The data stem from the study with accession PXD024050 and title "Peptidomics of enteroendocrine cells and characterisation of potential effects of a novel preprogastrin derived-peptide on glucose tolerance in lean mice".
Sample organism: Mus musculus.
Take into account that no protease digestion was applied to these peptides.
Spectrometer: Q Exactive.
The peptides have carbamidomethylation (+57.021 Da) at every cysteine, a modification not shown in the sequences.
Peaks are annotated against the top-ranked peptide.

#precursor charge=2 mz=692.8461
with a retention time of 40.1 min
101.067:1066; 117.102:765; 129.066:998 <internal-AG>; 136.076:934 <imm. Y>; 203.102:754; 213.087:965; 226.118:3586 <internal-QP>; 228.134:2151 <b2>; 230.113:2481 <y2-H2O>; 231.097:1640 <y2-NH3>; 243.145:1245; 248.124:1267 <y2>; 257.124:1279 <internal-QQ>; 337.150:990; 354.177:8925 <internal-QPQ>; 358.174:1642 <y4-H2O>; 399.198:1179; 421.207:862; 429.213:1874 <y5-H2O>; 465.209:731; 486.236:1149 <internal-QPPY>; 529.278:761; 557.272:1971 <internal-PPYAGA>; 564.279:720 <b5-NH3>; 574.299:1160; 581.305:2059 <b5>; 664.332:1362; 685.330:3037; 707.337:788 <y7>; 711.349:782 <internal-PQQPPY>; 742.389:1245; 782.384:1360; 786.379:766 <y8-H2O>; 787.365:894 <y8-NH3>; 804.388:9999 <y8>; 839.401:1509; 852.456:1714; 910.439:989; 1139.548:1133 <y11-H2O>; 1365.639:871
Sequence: VQPQQPPYAGAQT (90%)
Monoisotopic mass: 1383.6783 Da
Matched intensity: 68%
Backbone bonds with an ion: 4 of 12
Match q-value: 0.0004
Protein: TFG protein (Tfg, Q9Z1A1)
Organism: Mus musculus
Precursor neutral mass: 1383.678 Da